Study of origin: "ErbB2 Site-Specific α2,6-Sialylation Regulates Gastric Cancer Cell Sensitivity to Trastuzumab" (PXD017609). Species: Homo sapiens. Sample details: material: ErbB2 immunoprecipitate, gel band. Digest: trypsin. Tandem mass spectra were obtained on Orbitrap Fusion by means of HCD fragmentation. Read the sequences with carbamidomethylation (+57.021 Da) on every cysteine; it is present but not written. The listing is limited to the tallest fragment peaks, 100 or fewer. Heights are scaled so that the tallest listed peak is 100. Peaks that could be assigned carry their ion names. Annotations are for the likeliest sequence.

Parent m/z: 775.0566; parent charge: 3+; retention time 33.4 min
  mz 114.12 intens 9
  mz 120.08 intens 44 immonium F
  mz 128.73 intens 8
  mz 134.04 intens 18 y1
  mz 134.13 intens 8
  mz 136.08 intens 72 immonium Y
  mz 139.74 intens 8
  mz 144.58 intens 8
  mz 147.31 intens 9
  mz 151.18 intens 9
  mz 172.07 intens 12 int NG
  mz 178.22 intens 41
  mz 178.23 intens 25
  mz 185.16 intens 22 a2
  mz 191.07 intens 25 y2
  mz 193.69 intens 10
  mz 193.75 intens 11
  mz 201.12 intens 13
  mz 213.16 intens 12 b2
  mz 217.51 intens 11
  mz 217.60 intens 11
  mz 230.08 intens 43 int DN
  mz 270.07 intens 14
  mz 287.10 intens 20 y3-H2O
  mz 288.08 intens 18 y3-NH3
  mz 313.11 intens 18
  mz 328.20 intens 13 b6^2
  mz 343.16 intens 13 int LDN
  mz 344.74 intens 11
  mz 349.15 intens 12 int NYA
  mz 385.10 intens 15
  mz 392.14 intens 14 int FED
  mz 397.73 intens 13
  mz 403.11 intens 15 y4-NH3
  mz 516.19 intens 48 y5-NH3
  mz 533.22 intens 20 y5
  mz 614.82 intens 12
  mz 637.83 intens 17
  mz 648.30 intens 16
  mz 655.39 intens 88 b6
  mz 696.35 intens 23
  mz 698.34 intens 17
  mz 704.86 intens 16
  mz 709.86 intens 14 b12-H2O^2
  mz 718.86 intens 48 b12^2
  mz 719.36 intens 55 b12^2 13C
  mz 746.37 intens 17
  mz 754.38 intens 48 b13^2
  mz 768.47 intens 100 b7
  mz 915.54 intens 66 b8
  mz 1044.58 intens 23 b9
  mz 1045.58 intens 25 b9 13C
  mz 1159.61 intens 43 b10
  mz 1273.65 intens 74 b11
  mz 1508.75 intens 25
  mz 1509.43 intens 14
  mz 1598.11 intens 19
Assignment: IVRGTQLFEDNYALAVLDNGD
Probability correct: 99%
Modifications: none; Molecular formula: C102H159N27O35; Precursor mass error: -0.5 ppm; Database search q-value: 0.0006; Termini: one end was not made by the enzyme; Order taken from the database: I1-V2, R3-Q6, L14-V16, L17-N19